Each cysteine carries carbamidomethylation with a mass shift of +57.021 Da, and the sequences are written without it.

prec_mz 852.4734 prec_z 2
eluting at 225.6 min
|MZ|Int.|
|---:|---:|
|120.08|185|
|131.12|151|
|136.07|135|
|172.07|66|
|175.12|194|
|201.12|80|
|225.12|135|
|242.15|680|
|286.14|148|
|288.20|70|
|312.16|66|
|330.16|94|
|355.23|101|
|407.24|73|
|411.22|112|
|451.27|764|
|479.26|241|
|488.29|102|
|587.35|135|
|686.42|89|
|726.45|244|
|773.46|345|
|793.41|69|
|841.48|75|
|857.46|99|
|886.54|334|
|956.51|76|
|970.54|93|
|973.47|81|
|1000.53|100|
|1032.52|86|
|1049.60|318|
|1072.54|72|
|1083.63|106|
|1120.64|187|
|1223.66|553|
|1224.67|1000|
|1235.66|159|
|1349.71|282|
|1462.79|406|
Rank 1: IQLNDAYLSVVEALR
Match confidence: confident, 99%
Formula: C76H126N20O24; Calculated mass: 1702.9254 Da; Precursor mass error: +4.0 ppm; Matched intensity: 54%; Backbone bonds with an ion: 12 of 14; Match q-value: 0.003; Specificity: one end was not made by the enzyme
Peak identities: 136.07 = Y immonium | 175.12 = y1 | 201.12 = int LS | 225.12 = b2-NH3 | 242.15 = b2 | 288.20 = y2 | 355.23 = b3 | 451.27 = b4-H2O | 488.29 = y4 | 587.35 = y5 | 686.42 = y6 | 773.46 = y7 | 886.54 = y8 | 1049.60 = y9 | 1120.64 = y10 | 1235.66 = y11 | 1349.71 = y12 | 1462.79 = y13

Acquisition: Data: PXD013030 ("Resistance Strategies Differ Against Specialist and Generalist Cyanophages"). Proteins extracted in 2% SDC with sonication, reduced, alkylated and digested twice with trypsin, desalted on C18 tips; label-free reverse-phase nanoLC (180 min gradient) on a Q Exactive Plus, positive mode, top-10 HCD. Conditions of this sample: organism: Synechococcus; treatment: cyanophage infection. Proteolysis was carried out with trypsin. Fragmentation technique: HCD.